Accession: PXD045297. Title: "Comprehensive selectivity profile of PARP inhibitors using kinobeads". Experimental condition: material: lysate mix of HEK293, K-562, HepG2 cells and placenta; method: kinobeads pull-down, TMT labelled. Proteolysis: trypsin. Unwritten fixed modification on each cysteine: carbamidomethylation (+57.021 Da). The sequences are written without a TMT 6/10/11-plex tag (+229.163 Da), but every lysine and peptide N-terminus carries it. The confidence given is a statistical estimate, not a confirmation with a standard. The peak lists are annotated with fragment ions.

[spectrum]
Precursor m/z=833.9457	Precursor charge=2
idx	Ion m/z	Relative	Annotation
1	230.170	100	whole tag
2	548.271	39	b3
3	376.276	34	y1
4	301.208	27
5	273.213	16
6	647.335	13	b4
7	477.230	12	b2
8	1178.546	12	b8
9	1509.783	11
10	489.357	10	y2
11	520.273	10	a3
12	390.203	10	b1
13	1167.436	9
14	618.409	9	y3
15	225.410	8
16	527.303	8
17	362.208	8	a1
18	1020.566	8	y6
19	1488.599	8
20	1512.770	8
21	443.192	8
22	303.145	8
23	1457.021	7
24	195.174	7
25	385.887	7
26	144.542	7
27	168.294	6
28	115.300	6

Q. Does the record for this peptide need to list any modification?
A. None to report.

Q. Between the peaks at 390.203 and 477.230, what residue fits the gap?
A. That is a gap of 87.027, so it matches serine (S) (residue mass 87.032).

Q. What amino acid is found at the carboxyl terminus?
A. K = lysine.

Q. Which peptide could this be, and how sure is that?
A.
1. CSAVSWEELK - almost certain

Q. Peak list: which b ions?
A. b1, b2, b3, b4 and b8.

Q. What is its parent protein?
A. Mitogen-activated protein kinase kinase kinase 4 (MAP3K4, Q9Y6R4), residues 596 to 605.

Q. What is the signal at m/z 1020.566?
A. m/z 1020.566 is identified as y6, representing the last 6 residues (SWEELK), charge 1+.